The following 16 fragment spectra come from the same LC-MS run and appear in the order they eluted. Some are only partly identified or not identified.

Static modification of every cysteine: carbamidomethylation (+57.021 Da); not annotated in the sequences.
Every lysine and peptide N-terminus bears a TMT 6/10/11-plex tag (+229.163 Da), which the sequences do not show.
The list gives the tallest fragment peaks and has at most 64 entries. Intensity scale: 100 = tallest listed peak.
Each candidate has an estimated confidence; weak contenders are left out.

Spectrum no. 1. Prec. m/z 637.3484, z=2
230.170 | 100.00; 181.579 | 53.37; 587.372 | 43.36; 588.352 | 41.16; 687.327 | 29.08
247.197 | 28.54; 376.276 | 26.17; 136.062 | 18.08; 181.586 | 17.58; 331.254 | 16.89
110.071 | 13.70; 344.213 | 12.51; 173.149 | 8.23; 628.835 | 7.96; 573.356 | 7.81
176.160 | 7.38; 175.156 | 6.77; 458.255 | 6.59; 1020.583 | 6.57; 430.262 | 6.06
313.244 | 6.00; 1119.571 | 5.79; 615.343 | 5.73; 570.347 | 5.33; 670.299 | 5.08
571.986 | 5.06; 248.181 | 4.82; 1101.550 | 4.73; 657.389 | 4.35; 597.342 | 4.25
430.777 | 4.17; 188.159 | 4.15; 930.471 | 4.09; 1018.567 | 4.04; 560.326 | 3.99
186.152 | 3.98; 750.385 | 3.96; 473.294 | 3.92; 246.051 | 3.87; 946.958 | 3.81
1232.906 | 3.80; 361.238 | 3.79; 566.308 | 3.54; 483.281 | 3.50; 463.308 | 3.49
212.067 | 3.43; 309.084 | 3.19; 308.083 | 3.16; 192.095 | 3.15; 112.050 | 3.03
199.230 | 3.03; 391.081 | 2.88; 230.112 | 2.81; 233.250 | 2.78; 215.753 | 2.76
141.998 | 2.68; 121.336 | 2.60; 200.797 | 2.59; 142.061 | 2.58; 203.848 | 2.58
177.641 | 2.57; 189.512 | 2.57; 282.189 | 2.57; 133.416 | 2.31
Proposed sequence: none found

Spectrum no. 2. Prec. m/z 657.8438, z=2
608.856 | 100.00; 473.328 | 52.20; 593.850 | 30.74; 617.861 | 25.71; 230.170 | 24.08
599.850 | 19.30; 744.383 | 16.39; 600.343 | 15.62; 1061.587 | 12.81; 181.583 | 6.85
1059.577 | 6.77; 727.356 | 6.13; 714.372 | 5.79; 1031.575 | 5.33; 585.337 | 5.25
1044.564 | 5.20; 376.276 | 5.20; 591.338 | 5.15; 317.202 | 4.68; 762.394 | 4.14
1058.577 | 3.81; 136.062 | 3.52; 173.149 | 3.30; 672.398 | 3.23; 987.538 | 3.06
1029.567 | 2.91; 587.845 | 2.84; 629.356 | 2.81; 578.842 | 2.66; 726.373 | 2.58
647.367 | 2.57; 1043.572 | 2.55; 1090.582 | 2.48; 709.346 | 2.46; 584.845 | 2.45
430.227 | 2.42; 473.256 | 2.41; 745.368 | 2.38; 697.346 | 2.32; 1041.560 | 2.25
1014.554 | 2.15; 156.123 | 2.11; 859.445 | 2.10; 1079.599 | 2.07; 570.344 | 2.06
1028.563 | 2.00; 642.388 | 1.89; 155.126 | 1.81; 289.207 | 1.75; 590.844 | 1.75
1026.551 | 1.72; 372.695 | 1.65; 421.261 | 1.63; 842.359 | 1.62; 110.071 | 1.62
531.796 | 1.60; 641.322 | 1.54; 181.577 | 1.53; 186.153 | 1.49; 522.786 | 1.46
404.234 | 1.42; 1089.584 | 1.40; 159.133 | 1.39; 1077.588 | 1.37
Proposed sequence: SSS[Phospho]RDPK
Estimated confidence: fairly confident
Identified fragments:
y1 376.276
y2 473.328
b1 317.202
b2 404.234
b5 842.359
y3-H2O 570.344
b3-H3PO4 473.256
b4-H3PO4 629.356
b5-H3PO4 744.383
b5-H3PO4^2+ 372.695
a1 289.207
precursor-H3PO4^2+ 608.856
intact tag 230.170

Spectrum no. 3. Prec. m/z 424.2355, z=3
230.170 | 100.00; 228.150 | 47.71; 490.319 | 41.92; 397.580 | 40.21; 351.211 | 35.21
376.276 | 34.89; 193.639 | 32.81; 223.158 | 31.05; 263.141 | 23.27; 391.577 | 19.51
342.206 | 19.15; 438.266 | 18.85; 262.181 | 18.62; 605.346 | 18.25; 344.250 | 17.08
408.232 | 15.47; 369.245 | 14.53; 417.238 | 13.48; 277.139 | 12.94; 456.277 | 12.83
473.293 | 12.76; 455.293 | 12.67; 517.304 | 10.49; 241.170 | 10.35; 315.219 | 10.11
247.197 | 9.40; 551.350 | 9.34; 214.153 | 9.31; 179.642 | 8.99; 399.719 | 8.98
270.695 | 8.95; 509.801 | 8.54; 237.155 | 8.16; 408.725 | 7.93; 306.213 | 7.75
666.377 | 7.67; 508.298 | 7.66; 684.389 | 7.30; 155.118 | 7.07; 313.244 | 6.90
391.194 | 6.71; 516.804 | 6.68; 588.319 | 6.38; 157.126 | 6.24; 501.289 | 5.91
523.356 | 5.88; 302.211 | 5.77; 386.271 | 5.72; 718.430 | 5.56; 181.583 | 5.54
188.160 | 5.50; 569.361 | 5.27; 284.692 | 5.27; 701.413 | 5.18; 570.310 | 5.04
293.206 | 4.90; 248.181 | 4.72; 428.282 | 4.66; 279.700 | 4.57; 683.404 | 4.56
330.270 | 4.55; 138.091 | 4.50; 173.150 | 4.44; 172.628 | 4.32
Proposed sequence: ENNGHNK
Estimated confidence: tentative
Identified fragments:
y1 376.276
y2 490.319
y4 684.389
y5^2+ 399.719
b5^2+ 391.194
y2-NH3 473.293
intact tag 230.170

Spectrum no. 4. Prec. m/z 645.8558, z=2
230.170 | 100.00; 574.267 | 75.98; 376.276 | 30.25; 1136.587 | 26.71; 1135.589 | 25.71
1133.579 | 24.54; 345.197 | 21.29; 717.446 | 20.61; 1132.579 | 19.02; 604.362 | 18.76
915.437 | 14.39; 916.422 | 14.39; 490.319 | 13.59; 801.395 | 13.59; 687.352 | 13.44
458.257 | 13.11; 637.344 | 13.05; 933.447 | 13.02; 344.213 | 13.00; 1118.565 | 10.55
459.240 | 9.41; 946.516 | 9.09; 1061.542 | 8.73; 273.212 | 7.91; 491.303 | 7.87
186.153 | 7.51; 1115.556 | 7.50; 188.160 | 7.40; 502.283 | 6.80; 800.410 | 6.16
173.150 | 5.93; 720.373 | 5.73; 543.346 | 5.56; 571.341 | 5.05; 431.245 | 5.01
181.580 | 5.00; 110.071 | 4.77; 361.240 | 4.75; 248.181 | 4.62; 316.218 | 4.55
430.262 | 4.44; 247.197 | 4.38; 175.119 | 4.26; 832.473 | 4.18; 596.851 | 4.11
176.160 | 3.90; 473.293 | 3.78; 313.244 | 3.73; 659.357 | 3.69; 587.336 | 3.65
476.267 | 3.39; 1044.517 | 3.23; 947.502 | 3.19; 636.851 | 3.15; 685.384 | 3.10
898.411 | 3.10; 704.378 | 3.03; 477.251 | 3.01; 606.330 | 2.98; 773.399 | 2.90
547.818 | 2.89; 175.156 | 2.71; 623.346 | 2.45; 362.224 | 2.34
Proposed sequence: DNDINNK
Estimated confidence: leaning
Lower-ranked matches: DNDLNNK (doubtful)
Identified fragments (top candidate):
y1 376.276
y2 490.319
y3 604.362
y4 717.446
y5 832.473
y6 946.516
b1 345.197
b2 459.240
b3 574.267
b4 687.352
b5 801.395
b6 915.437
y2-NH3 473.293
y3-NH3 587.336
b6-NH3 898.411
a2 431.245
a4 659.357
a5 773.399
precursor-H2O^2+ 636.851
precursor-NH3^2+ 637.344
intact tag 230.170

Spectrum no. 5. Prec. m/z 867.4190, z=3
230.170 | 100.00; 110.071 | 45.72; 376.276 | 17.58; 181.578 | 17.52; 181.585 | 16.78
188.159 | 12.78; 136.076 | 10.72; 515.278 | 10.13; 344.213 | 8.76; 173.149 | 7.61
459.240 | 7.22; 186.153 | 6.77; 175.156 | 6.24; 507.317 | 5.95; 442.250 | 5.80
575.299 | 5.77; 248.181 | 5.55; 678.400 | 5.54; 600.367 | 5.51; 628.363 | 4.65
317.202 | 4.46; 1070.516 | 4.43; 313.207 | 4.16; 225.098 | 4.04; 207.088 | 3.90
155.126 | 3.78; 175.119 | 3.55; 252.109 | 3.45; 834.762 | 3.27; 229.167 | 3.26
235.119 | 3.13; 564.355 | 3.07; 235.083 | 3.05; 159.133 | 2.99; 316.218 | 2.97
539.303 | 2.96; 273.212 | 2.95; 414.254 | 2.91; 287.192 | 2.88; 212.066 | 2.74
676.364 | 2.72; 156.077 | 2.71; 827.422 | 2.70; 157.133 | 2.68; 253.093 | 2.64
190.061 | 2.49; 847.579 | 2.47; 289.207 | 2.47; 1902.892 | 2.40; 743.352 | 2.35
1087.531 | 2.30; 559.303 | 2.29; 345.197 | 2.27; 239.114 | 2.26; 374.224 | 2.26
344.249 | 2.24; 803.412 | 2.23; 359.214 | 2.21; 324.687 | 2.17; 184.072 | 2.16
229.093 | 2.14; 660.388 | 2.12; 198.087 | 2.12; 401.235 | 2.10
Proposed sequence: SGSNIDS[Phospho]GEDDETHNKK
Estimated confidence: tentative
Lower-ranked matches: SGSNIDSGEDDET[Phospho]HNKK (doubtful)
Identified fragments (top candidate):
y1 376.276
y3 847.579
b1 317.202
b2 374.224
b4 575.299
b6 803.412
a1 289.207
precursor-H3PO4^3+ 834.762
Imm-H 110.071
intact tag 230.170

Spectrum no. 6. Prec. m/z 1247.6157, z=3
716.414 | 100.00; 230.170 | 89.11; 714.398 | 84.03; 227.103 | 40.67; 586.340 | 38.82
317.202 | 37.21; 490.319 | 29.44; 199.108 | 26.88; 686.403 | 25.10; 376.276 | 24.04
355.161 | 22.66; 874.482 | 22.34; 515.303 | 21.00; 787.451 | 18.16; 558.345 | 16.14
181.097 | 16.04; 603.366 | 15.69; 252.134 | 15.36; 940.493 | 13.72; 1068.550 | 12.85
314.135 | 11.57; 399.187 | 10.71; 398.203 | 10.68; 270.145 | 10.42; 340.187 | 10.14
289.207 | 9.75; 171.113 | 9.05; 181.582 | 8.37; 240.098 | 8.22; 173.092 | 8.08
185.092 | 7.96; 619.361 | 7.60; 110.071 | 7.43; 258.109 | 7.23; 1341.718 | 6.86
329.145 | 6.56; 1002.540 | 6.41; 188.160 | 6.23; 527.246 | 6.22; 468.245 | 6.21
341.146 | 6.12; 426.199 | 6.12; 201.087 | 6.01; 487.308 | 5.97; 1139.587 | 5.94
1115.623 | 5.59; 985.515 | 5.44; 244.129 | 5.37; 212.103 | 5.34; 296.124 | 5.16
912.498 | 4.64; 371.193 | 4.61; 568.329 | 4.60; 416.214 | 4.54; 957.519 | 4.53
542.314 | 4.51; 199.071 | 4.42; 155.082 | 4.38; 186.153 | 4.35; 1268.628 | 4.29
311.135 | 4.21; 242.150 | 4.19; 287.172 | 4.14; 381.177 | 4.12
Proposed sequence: SLTAQPEQAENSAPTAEQTESPELQSAPENK
Estimated confidence: fairly confident
Identified fragments:
y1 376.276
y2 490.319
y3 619.361
y4 716.414
y5 787.451
y6 874.482
y7 1002.540
y8 1115.623
y10 1341.718
b1 317.202
y7-NH3 985.515
a1 289.207
internal APT-H2O 252.134
internal APT 270.145
internal ESP-H2O 296.124
internal EQA-H2O 311.135
internal ESP 314.135
internal EQA 329.145
internal PEL 340.187
internal PEN 341.146
internal QPE 355.161
internal ELQ 371.193
internal TAQP 398.203
internal PTAE 399.187
internal AQPE 426.199
internal PELQ 468.245
internal PTAEQ 527.246
intact tag 230.170

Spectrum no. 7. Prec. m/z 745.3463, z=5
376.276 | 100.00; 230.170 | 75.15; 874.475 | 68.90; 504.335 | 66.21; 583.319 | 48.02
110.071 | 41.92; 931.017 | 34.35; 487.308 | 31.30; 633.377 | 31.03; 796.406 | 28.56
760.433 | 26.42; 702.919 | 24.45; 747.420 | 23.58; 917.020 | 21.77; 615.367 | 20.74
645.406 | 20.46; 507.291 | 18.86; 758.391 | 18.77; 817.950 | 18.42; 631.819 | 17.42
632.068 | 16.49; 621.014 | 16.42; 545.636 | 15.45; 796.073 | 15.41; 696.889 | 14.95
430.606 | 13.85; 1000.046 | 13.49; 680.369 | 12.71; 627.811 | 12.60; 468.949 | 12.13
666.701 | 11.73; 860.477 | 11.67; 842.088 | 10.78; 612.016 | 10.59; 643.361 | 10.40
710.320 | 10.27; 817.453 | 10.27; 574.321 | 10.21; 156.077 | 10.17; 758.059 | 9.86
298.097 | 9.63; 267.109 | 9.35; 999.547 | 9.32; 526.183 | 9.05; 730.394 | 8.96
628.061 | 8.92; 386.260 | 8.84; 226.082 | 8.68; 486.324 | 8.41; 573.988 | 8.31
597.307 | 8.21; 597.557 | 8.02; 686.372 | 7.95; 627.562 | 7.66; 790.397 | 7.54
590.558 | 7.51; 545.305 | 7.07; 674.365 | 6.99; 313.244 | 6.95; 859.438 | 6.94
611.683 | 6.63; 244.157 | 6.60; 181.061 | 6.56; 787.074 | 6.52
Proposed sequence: unassigned

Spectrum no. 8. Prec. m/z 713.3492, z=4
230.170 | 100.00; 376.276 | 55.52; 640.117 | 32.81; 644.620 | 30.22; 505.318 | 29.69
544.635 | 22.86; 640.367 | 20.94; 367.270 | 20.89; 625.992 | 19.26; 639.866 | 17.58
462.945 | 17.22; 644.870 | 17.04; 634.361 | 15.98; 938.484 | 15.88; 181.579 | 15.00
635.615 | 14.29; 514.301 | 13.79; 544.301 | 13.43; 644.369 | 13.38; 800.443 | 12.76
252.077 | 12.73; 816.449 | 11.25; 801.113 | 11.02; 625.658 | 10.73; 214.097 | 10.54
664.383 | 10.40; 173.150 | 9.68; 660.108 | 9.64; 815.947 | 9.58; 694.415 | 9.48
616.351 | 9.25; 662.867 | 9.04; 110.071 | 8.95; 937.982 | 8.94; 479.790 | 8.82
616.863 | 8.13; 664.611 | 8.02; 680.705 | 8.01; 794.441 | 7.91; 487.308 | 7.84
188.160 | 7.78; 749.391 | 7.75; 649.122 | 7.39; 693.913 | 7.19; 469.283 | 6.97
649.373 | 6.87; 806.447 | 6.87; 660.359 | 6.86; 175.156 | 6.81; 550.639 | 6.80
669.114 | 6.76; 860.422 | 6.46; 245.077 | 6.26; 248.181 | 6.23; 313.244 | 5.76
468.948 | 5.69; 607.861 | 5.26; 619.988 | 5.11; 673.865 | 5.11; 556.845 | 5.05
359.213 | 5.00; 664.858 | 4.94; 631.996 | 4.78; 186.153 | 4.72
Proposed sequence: no peptide assigned

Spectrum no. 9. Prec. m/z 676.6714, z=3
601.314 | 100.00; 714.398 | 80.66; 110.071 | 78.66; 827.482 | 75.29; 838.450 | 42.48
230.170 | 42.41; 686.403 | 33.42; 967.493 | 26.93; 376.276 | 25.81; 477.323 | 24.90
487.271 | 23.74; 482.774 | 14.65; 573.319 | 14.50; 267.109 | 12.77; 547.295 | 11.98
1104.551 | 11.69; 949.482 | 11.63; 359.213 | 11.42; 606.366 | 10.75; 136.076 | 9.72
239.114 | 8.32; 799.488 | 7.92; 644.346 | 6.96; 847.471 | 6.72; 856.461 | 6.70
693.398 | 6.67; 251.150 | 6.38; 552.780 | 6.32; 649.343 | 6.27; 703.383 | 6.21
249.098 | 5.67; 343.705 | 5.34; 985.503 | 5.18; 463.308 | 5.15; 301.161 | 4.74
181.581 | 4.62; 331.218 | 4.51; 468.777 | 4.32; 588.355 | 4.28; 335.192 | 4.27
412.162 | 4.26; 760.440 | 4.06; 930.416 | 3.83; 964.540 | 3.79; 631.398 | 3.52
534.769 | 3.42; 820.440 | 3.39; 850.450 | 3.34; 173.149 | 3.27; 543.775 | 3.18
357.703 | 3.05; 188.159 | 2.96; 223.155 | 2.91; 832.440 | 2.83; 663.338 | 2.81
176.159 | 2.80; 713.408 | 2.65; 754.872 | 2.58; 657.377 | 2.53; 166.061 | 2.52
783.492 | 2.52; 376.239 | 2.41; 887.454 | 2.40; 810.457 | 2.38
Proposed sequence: none found

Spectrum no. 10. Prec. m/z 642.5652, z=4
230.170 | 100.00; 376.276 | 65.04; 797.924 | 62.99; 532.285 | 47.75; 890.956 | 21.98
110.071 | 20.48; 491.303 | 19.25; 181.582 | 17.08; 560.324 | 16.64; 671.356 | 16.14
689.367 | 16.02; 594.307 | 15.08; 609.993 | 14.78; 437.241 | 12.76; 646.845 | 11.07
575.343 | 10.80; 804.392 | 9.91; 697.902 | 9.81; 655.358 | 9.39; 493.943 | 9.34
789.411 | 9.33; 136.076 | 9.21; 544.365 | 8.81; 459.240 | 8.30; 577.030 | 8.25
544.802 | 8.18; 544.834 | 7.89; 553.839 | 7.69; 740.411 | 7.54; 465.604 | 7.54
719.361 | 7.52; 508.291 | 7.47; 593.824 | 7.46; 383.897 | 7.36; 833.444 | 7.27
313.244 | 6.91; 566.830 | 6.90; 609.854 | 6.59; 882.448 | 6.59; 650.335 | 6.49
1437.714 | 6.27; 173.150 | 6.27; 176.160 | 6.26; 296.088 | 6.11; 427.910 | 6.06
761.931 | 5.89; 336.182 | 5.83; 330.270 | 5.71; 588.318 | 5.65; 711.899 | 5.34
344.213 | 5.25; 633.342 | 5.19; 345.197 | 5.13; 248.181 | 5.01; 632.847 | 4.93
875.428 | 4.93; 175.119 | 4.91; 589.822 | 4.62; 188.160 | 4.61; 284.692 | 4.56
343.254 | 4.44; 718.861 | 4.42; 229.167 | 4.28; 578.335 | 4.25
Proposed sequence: KNRYECLGDADES[Phospho]DK
Estimated confidence: confident
Identified fragments:
y1 376.276
y2 491.303
b5^2+ 575.343
b5^3+ 383.897
b6^2+ 655.358
b6^3+ 437.241
b7^2+ 711.899
b8^2+ 740.411
b8^3+ 493.943
b9^2+ 797.924
b9^3+ 532.285
b10^2+ 833.444
b11^2+ 890.956
b11^3+ 594.307
y3-H3PO4 560.324
y4-H3PO4 689.367
y5-H3PO4 804.392
y6-H3PO4 875.428
b5-NH3^2+ 566.830
b6-NH3^2+ 646.845
b9-NH3^2+ 789.411
b11-NH3^2+ 882.448
Imm-Y 136.076
intact tag 230.170

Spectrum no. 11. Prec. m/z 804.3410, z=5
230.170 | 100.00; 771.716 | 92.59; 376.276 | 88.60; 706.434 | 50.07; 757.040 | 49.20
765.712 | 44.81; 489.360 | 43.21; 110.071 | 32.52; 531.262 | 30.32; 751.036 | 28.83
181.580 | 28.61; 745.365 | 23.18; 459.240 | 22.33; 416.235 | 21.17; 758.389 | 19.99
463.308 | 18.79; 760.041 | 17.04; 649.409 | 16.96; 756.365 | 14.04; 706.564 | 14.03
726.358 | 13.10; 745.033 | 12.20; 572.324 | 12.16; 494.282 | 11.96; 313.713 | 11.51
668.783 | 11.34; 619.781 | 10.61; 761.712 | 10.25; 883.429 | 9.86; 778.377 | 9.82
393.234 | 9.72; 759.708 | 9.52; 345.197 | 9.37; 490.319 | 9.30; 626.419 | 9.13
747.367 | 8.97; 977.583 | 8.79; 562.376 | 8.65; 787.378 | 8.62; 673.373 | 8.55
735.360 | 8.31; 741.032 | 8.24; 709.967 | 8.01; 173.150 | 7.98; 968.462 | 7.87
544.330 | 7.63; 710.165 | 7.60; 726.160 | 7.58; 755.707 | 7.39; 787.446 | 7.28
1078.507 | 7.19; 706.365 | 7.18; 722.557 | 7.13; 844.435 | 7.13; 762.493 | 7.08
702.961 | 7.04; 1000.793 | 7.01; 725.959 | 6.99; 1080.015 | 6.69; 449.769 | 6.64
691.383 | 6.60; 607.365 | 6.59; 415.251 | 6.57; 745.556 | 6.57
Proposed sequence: no confident match

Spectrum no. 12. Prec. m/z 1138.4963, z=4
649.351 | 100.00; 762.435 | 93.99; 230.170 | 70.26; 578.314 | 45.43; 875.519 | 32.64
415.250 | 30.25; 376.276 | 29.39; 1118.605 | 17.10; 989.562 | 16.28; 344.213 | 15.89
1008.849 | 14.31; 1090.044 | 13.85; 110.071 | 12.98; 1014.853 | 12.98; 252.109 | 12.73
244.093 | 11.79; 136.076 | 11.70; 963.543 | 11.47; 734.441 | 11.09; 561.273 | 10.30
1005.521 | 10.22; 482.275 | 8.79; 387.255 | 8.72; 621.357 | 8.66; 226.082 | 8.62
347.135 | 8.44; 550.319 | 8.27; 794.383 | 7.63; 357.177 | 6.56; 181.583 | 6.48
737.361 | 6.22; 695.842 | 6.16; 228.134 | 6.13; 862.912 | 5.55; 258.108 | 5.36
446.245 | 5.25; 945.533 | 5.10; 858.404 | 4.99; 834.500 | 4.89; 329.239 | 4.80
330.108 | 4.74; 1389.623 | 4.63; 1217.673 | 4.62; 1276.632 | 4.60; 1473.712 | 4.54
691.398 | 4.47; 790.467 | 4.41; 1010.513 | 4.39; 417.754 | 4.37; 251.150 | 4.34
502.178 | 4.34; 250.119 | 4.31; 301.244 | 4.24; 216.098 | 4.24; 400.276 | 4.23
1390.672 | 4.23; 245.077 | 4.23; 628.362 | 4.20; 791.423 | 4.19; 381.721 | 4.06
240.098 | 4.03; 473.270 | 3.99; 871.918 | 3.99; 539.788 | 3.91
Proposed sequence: unassigned

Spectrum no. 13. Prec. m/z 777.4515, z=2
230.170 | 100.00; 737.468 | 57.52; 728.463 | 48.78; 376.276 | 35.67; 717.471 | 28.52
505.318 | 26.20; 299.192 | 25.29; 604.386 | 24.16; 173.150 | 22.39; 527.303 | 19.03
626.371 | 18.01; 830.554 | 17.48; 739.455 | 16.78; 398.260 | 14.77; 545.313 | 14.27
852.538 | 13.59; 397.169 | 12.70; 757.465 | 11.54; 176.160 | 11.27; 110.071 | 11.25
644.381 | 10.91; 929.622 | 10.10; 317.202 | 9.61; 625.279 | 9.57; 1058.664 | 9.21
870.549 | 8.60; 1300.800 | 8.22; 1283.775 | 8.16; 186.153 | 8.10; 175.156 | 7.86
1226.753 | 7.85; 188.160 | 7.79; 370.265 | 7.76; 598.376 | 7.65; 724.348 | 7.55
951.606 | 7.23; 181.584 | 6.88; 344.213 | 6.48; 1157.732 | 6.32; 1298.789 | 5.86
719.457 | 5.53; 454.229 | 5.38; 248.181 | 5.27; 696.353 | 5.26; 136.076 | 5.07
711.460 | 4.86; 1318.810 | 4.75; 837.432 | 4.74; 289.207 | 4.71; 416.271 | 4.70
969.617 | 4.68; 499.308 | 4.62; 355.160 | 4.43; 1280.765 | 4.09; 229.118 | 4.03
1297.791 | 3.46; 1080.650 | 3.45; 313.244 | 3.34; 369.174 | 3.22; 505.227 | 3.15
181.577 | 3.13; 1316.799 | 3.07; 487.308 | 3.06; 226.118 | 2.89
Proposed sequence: S[Phospho]DIVLDLIK
Estimated confidence: tentative
Identified fragments:
y1 376.276
y4 717.471
y5 830.554
y6 929.622
y8 1157.732
b1 397.169
b3 625.279
b4 724.348
b5 837.432
b3-H3PO4 527.303
b4-H3PO4 626.371
b5-H3PO4 739.455
b8-H3PO4 1080.650
a1 369.174
a4 696.353
precursor-H3PO4^2+ 728.463
intact tag 230.170

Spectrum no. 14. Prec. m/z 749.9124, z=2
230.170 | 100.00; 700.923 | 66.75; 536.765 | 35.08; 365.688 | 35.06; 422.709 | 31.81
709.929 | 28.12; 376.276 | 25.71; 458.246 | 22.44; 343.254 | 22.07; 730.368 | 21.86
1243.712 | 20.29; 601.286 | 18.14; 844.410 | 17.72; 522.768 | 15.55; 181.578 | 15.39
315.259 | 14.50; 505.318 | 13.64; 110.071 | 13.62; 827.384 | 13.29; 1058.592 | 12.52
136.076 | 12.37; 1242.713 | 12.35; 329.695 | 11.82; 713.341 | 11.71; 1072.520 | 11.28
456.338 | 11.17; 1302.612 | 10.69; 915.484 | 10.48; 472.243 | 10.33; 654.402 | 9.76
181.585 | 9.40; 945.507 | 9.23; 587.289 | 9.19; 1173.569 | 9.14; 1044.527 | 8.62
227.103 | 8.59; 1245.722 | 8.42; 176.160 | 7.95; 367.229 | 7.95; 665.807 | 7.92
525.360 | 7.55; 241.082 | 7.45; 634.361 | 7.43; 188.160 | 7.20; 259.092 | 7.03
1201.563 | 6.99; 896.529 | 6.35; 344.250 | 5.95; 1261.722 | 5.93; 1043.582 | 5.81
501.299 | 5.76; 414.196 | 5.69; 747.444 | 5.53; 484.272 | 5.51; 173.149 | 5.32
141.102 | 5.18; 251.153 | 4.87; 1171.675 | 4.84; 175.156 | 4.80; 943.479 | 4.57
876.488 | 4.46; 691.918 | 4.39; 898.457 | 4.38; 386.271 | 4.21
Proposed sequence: LLS[Phospho]EIEEK
Estimated confidence: confident
Identified fragments:
y1 376.276
y2 505.318
y3 634.361
y4 747.444
y5 876.488
b1 343.254
b2 456.338
y6-H3PO4 945.507
y7-H3PO4 1058.592
b3-H3PO4 525.360
b4-H3PO4 654.402
b6-H3PO4 896.529
a1 315.259
precursor-H3PO4^2+ 700.923
intact tag 230.170

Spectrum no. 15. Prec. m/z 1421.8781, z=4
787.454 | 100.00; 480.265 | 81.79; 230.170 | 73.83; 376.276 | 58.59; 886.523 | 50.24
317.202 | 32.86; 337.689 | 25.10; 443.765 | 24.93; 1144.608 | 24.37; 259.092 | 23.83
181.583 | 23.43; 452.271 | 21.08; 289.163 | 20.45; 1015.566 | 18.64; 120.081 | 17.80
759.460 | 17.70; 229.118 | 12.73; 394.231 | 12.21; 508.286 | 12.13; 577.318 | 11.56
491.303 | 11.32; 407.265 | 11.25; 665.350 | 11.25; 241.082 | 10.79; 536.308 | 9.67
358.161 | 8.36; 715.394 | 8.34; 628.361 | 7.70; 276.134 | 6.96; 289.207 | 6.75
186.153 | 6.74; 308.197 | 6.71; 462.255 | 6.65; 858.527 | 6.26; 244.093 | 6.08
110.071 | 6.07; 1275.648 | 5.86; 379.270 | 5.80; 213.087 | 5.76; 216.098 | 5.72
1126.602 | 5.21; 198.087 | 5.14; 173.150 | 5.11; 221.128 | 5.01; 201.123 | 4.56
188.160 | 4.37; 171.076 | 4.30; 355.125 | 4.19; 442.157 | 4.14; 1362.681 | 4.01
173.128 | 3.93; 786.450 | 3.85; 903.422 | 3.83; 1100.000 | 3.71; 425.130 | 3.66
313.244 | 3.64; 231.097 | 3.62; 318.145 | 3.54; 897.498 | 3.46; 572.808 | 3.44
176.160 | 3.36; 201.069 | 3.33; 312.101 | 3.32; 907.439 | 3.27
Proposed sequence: none found

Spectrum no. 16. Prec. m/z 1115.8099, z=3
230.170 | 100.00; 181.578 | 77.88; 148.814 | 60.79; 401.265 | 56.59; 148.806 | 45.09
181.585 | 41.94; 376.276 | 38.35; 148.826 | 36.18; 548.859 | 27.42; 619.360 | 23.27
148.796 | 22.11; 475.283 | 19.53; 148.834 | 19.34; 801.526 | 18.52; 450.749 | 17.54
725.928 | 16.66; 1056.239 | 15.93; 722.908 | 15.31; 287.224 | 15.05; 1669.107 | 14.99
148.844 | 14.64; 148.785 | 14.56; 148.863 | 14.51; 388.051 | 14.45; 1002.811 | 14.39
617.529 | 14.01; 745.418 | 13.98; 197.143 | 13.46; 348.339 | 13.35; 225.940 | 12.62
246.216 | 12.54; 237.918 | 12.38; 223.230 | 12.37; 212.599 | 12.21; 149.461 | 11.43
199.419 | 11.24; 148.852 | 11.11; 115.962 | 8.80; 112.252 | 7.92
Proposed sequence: none found

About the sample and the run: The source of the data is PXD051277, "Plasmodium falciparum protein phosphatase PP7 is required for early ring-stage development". Organism: Plasmodium falciparum 3D7. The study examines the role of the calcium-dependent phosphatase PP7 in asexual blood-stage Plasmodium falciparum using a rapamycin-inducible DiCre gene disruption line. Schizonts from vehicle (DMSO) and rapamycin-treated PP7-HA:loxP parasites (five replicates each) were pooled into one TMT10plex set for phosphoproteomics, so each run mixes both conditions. Recorded for this sample: strain: 3D7 DiCre PP7-HA:loxP; material: schizonts (saponin-lysed parasite pellet); medium: RPMI 1640 with Albumax II in human erythrocytes; extract: SMOAC phosphopeptide enrichment, basic reversed-phase fractionation; tmt channels: vehicle (DMSO) vs rapamycin-induced PP7 disruption, 5 each; fraction: fraction 4. Proteins were proteolysed with trypsin. Data were collected with HCD fragmentation on Orbitrap Eclipse.